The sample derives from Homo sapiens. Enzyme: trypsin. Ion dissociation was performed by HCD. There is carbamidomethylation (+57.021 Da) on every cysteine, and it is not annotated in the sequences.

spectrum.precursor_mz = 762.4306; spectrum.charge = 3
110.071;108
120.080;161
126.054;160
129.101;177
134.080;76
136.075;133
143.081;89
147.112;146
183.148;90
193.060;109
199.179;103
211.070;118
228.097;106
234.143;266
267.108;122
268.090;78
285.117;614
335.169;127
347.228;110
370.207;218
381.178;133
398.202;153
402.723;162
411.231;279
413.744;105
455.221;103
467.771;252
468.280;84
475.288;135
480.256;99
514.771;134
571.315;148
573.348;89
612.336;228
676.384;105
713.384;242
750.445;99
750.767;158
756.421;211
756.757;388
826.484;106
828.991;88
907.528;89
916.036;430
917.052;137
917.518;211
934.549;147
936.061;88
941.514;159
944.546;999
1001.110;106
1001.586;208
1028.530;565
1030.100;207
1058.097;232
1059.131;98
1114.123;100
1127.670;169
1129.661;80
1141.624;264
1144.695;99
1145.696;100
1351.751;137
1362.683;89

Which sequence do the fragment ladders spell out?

The neutral mass of the precursor (m/z 762.4306, 3+) is 2284.270 Da.

We read the y series from the C-terminus, starting from water plus a proton (19.018):
y1 147.112: +128.094 = K
y2 234.143: +87.031 = S
y3 347.228: +113.085 = L/I
y4 475.288: +128.060 = Q
y5 612.336: +137.048 = H
y6 713.384: +101.048 = T
y7 826.484: +113.100 = L/I
y8 941.514: +115.030 = D
y9 1028.530: +87.016 = S
y10 1141.624: +113.094 = L/I
y12 1351.751: +210.127 = perhaps L/I + P (order unknown)
MH+ exceeds the last y ion by 933.53, corresponding to an unresolved gap

b ions read from the N-terminal end; the starting point is a proton (1.007):
b? 228.097: +227.090 = an unresolved gap
b? 285.117: +57.020 = G
b? 398.202: +113.085 = L/I
b? 455.221: +57.019 = G
b? 934.549: +479.328 = an unresolved gap
b? 1144.695: +210.146 = perhaps L/I + P (order unknown)

What the steps support is [227.090]GLG[479.328][210.146]LSDLTHQLSK; they leave the rest open. L is written for L/I.

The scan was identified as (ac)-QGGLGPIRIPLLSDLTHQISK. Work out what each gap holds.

(ac)-QG weighs 227.091, for the gap of 227.090.
PIRI weighs 479.322, for the gap of 479.328.
PL weighs 210.137, for the gap of 210.146.
Calculated mass 2284.290 Da; observed 2284.270 Da.

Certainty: almost certain, 99%
Fragment ions: 944.55 -> y17++, 285.12 -> b3, 1028.53 -> y9, 916.04 -> y16++, 756.76 -> precursor-NH3+++, 411.23 -> b8++, 234.14 -> y2, 1141.62 -> y10, 467.77 -> b9++, 713.38 -> y6, 612.34 -> y5, 370.21 -> a4, 917.52 -> b9-NH3, 756.42 -> precursor-H2O+++, 129.10 -> y1-H2O, 1127.67 -> b11-NH3, 402.72 -> b8-NH3++, 941.51 -> y8, 398.20 -> b4, 571.32 -> y10++, 934.55 -> b9, 147.11 -> y1, 1351.75 -> y12, 475.29 -> y4, 514.77 -> y9++, 381.18 -> b4-NH3, 267.11 -> b3-H2O, 211.07 -> b2-NH3, 347.23 -> y3, 110.07 -> imm. H, 826.48 -> y7, 228.10 -> b2, 1001.11 -> y18++, 413.74 -> y7++, 676.38 -> y12++, 455.22 -> b5, 1145.70 -> b11 M+1, 1144.70 -> b11, 480.26 -> internal-LTHQ, 143.08 -> a1, 907.53 -> y16-NH3++, 268.09 -> b3-NH3